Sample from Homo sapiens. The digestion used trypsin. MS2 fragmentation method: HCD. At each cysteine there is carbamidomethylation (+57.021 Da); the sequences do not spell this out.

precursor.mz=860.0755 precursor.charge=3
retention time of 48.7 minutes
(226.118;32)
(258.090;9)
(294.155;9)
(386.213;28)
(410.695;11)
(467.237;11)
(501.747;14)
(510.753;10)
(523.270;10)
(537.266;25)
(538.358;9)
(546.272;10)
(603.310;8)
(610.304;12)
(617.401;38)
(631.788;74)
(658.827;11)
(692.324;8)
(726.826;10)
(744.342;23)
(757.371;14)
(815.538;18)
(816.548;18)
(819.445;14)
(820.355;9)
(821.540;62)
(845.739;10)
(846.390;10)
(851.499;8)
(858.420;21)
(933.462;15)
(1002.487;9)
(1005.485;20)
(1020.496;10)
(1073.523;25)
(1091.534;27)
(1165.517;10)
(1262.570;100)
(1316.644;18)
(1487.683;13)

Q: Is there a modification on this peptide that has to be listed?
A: Yes. Modification list: carbamylation on the N-terminus.

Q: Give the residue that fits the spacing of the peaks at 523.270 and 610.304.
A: Observed difference: 87.034. Matching residue: serine (S). Residue mass: 87.032.

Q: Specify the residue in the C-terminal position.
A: R = arginine.

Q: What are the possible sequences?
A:
- [Carbamyl]-LHNFHQLSAPQPCFTFSHPNR [firm, 99%]

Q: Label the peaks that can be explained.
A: 226.118 is PQ internal | 258.090 is PC internal | 294.155 is b(2) | 386.213 is y(3) | 410.695 is b(6)++ | 467.237 is b(7)++ | 501.747 is b(8)-H2O++ | 510.753 is b(8)++ | 523.270 is y(4) | 546.272 is b(9)++ | 610.304 is y(5) | 631.788 is y(10)++ | 658.827 is b(11)++ | 692.324 is b(5) | 744.342 is y(12)++ | 757.371 is y(6) | 858.420 is y(7) | 933.462 is b(7) | 1002.487 is b(8)-H2O | 1005.485 is y(8) | 1020.496 is b(8) | 1073.523 is b(9)-H2O | 1091.534 is b(9) | 1165.517 is y(9) | 1262.570 is y(10) | 1316.644 is b(11) | 1487.683 is y(12)

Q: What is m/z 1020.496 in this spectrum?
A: Ion b(8) is the peak at m/z 1020.496: the first 8 residues (LHNFHQLS), charge 1+.

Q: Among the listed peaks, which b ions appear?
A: b2, b5, b6, b7, b8, b9 and b11.

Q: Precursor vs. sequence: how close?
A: Computed m/z 860.0767, giving -1.4 ppm error.

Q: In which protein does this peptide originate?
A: Protein arginine N-methyltransferase 5 (PRMT5, O14744), residues 506 to 526.